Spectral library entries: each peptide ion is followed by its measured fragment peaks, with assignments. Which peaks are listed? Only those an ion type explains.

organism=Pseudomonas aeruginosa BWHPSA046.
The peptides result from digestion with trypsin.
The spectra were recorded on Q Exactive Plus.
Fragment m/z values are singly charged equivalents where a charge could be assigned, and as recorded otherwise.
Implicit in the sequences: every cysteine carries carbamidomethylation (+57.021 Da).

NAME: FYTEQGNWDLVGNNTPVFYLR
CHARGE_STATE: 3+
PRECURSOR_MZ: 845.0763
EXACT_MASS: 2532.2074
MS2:
175.119: 648 (y1),
197.128: 344 (PV internal),
203.102: 231 (TE-CO internal),
216.098: 257 (NT internal),
231.097: 410 (TE internal),
283.144: 1870 (a2),
288.202: 531 (y2),
302.111: 294 (WD internal),
311.139: 1083 (b2),
359.157: 229 (TEQ internal),
387.162: 436 (GNNT internal),
394.176: 387 (b3-H2O),
412.186: 571 (b3),
451.267: 710 (y3),
473.177: 284 (GNWD internal),
514.264: 590 (WDLV internal),
523.221: 352 (b4-H2O),
541.229: 295 (b4),
553.298: 249 (y9-H2O++),
598.335: 1677 (y4),
631.830: 238 (y11-NH3++),
669.289: 534 (b5),
697.409: 537 (y5),
794.456: 9999 (y6),
840.359: 332 (b7),
895.506: 1614 (y7),
1009.559: 1254 (y8),
1026.436: 275 (b8),
1141.458: 1534 (b9),
1162.600: 489 (y10-H2O),
1163.588: 2866 (y10-NH3),
1180.610: 5991 (y10),
1237.527: 578 (b10-NH3),
1254.555: 550 (b10),
1279.672: 1133 (y11),
1490.766: 256 (y13-NH3)
Est. probability: 0.99

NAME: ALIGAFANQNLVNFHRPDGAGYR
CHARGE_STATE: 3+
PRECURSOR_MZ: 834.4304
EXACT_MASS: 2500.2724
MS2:
185.129: 1109 (b2),
244.093: 825 (DGA internal),
301.115: 1135 (DGAG internal),
523.261: 1655 (y5),
1388.681: 574 (y12),
1615.804: 1800 (y14),
1743.863: 939 (y15),
1857.911: 4581 (y16),
1928.944: 4578 (y17),
2076.012: 6124 (y18),
2147.048: 2292 (y19),
2187.054: 1261 (y20-NH3),
2204.079: 9999 (y20),
2317.146: 3179 (y21)
Est. probability: 0.99